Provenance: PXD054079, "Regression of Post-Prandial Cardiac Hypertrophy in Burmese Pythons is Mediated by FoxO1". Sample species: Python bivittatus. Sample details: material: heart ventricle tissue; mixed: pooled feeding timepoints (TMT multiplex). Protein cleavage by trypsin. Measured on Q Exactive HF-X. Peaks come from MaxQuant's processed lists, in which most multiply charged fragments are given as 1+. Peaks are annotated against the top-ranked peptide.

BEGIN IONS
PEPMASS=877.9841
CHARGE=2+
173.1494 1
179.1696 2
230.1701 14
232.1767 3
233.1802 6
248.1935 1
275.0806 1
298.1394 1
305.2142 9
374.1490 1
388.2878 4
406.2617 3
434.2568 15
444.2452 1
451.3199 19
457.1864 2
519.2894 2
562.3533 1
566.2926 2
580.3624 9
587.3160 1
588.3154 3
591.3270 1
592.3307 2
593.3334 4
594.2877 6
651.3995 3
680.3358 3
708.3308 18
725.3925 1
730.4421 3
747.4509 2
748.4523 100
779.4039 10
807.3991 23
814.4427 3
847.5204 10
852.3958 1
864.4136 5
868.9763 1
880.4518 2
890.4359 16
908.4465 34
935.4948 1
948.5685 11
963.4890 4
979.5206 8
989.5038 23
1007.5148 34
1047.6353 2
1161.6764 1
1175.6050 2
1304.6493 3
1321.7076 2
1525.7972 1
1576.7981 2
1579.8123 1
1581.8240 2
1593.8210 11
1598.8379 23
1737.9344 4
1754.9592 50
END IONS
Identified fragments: 748.4523 [y4]; 1754.9592 [parent]; 908.4465 [b5]; 1007.5148 [b6]; 989.5038 [b6-H2O]; 807.3991 [b4]; 451.3199 [y1]; 708.3308 [b3]; 890.4359 [b5-H2O]; 434.2568 [b1]; 948.5685 [y6]; 847.5204 [y5]; 779.4039 [a4]; 305.2142 [intact tag]; 580.3624 [y2]; 979.5206 [a6]; 594.2877 [b2]; 651.3995 [y3]; 406.2617 [a1]; 1304.6493 [b9]; 680.3358 [a3]; 730.4421 [y4-H2O]; 1047.6353 [y7]; 880.4518 [a5]; 566.2926 [a2]; 1321.7076 [y9]; 1175.6050 [b8]; 868.9763 [parent-H2O^2]; 374.1490 [C[Carbamidomethyl]NV internal]; 1161.6764 [y8]; 275.0806 [C[Carbamidomethyl]N internal]; 298.1394 [PAE internal]; 562.3533 [y2-H2O]
Candidate sequences:
1) [TMTpro]-EC[Carbamidomethyl]NVTVPAEK[TMTpro] (confidence 0.99)
Modified residues: a TMTpro tag on the N-terminus, carbamidomethylation on C2 and a TMTpro tag on K10
Elemental formula: C63[13C]14H129N15[15N]4O24S
Calculated monoisotopic mass: 1753.9530 Da
Explained intensity: 80%
From protein: Acyl-coenzyme A thioesterase 11 (ACOT11, A0A9F2QW53)
Residues the ladder does not order: none